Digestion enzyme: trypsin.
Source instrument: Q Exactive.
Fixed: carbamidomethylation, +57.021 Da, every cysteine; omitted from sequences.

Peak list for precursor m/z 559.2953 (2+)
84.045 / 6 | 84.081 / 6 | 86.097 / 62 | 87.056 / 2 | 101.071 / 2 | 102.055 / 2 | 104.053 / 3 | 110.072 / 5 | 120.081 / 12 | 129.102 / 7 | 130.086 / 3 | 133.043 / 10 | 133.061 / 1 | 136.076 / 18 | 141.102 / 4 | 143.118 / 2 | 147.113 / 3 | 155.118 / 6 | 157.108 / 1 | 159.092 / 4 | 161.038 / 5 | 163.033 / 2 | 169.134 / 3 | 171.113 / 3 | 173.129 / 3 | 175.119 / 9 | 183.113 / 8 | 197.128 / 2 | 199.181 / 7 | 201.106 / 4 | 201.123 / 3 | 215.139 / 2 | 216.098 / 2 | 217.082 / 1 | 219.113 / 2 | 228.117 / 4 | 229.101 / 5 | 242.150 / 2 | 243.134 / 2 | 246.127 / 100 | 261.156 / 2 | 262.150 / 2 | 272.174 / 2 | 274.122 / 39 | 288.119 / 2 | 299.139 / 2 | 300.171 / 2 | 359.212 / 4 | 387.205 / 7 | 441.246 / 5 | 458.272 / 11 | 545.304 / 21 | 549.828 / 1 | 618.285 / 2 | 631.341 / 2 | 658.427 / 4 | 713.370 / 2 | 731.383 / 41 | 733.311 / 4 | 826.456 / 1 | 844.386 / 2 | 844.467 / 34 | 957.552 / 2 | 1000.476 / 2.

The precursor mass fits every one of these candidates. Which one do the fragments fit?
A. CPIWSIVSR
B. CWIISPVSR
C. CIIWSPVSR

Answer: C, CIIWSPVSR. Matching the b and y ions to the spectrum gives 3 for A, 5 for B and 9 for C.

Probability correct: 99%
Annotated peaks:
86.10 L/I immonium
133.04 a1
157.11 y1-H2O
159.09 W immonium
169.13 internal PV-CO
175.12 y1
197.13 internal PV
246.13 a2
262.15 y2
272.17 internal IW-CO
274.12 b2
300.17 internal IW
359.21 a3
387.21 b3
441.25 y4-NH3
458.27 y4
545.30 y5
713.37 y6-H2O
731.38 y6
826.46 y7-H2O
844.47 y7
957.55 y8